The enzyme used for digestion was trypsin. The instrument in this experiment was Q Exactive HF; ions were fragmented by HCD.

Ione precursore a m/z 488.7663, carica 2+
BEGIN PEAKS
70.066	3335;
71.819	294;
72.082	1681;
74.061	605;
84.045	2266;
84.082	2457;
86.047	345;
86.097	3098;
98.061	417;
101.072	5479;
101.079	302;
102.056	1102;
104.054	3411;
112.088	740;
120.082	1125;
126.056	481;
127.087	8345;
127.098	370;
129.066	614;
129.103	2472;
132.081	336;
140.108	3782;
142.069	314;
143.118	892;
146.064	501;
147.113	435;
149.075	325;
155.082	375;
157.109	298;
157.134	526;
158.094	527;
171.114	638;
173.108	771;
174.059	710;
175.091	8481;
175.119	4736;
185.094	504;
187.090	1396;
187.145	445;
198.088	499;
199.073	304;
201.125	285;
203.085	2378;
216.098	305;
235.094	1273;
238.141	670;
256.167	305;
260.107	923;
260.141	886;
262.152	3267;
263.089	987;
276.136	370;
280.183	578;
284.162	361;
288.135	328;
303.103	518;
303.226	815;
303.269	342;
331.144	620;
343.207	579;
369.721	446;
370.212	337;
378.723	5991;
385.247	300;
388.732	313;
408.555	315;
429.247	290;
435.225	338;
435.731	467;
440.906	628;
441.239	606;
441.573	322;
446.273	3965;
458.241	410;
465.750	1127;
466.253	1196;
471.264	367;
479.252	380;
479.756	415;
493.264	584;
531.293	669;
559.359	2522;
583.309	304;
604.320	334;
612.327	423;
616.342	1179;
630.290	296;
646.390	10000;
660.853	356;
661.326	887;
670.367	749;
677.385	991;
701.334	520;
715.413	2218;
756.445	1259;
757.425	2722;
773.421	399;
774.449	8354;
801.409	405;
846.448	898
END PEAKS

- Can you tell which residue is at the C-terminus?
  It is arginine (R).

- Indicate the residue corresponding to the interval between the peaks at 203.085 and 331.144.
  With a residue mass of 128.059, glutamine (Q) matches the gap of 128.059.

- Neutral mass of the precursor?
  975.518 Da, from (m/z − 1.00728) × 2.

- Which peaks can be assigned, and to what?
  84.045 Q-NH3 immonium | 86.097 L/I immonium | 101.072 Q immonium | 104.054 M immonium | 112.088 R-NH3 immonium | 157.109 y1-H2O | 158.094 y1-NH3 | 175.091 a2 | 175.119 y1 | 198.088 internal QS-H2O | 201.125 internal SL | 203.085 b2 | 216.098 internal QS | 260.107 internal MQ | 262.152 y2 | 280.183 y4++ | 331.144 b3 | 378.723 y6-H2O++ | 385.247 internal SLK(+56.03) | 429.247 y3-NH3 | 446.273 y3 | 559.359 y4 | 646.390 y5 | 756.445 y6-H2O | 757.425 y6-NH3 | 774.449 y6

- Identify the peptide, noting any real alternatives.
  - AMQSLK(+56.03)SR: 0.90

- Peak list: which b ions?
  b2 and b3.

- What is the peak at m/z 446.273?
  You are looking at y3 at m/z 446.273, which corresponds to the last 3 residues (KSR), charge 1+.

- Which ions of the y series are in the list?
  y1, y2, y3, y4, y5 and y6.

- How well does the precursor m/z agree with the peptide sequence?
  Taking 488.7659 as the calculated m/z, the error equals +0.9 ppm.